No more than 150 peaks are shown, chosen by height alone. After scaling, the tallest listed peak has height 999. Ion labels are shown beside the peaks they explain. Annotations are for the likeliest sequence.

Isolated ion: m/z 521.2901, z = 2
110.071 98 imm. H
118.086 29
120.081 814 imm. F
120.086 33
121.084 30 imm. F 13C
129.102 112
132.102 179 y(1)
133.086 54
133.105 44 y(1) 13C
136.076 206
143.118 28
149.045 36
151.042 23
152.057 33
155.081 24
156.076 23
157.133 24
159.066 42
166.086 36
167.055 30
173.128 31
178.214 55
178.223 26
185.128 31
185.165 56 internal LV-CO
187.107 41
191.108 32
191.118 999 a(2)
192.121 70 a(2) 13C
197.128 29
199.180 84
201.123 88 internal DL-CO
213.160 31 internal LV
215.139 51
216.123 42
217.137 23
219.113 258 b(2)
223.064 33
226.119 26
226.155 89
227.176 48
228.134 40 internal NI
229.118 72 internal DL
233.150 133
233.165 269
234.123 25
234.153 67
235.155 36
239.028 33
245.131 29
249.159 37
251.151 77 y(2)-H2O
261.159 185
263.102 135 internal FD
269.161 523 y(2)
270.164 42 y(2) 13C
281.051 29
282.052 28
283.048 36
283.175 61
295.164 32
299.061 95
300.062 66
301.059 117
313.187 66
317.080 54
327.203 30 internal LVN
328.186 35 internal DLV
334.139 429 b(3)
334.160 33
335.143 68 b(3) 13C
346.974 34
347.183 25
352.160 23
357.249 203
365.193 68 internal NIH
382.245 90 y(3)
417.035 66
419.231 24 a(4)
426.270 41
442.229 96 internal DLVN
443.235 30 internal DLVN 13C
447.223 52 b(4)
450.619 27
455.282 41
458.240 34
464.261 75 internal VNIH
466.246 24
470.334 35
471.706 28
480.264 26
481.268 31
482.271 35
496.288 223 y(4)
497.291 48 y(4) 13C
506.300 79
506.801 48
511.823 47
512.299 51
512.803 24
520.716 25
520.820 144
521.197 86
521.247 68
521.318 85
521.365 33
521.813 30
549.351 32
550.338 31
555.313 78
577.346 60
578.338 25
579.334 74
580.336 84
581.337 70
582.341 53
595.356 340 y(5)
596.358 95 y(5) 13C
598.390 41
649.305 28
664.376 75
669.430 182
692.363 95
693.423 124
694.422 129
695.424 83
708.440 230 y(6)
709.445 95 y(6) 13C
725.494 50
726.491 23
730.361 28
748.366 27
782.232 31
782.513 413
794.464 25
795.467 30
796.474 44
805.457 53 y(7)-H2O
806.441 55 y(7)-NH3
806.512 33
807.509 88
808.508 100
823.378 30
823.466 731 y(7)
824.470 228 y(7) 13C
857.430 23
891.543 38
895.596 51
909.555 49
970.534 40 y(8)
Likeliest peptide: AFDLVNIHL
Match probability: 99%
Alternatives: none close
Molecular formula: C49H76N12O13
Error: +0.2 ppm
Bonds covered: 8 of 8
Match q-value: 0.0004
From protein: Inositol polyphosphate-5-phosphatase A (INPP5A, Q14642)
Species: Homo sapiens
Neutral mass: 1040.566 Da
Likely co-fragmented peptide: FLIAQLPKL, charge 2, m/z 521.84; its peaks: 261.159 [b(2)], 357.249 [y(3)], 470.334 [y(4)], 598.390 [y(5)], 669.430 [y(6)], 782.513 [y(7)], 895.596 [y(8)]

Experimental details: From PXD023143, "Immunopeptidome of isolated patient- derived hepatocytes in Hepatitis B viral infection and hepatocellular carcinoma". Origin (species): Homo sapiens. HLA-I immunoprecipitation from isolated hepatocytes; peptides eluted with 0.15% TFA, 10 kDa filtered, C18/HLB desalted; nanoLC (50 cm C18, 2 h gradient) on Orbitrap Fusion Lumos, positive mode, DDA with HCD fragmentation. Experimental condition: extract: HLA-I bound peptides (immunoprecipitation). No protease was used to prepare these peptides. Mass spectrometer: Orbitrap Fusion Lumos. Fragmentation method: HCD.